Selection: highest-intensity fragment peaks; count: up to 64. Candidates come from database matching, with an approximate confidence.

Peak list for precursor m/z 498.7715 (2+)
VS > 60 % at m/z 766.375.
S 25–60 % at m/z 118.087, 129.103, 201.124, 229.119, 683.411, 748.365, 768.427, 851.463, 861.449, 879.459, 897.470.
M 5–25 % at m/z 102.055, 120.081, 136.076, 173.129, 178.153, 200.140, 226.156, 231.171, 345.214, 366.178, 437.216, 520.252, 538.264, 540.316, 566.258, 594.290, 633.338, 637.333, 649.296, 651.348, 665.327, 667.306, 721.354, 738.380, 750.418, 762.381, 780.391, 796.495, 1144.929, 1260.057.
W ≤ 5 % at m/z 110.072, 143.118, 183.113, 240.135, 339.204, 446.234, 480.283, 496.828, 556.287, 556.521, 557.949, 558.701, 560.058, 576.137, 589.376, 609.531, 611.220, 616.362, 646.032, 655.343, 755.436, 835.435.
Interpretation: VELDHATLV (confidence 99%)
Mass error: -0.3 ppm; Intensity explained: 63%; Cleavages seen: 8 of 8; Protein: Transducin beta-like protein 2 (TBL2, Q9Y4P3); Taxon: Homo sapiens; Neutral mass: 995.528 Da; Residues the ladder does not order: none
Ions assigned: 102.06 [imm. E], 110.07 [imm. H], 118.09 [y1], 201.12 [a2], 229.12 [b2], 231.17 [y2], 366.18 [LDH internal], 437.22 [LDHA internal], 540.32 [y5], 594.29 [b5], 637.33 [y6-H2O], 655.34 [y6], 665.33 [b6], 738.38 [a7], 748.37 [b7-H2O], 750.42 [y7-H2O], 766.38 [b7], 768.43 [y7], 851.46 [a8], 861.45 [b8-H2O], 879.46 [b8], 897.47 [y8]

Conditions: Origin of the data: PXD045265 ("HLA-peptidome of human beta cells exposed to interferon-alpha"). The origin of the sample is Homo sapiens. Recorded for this sample: strain: ECN90 beta-cell line; material: pancreatic beta cells; treatment: interferon-alpha; fraction: odd HPLC fractions pool. No protease was used to prepare these peptides. Mass spectrometer: Q Exactive HF.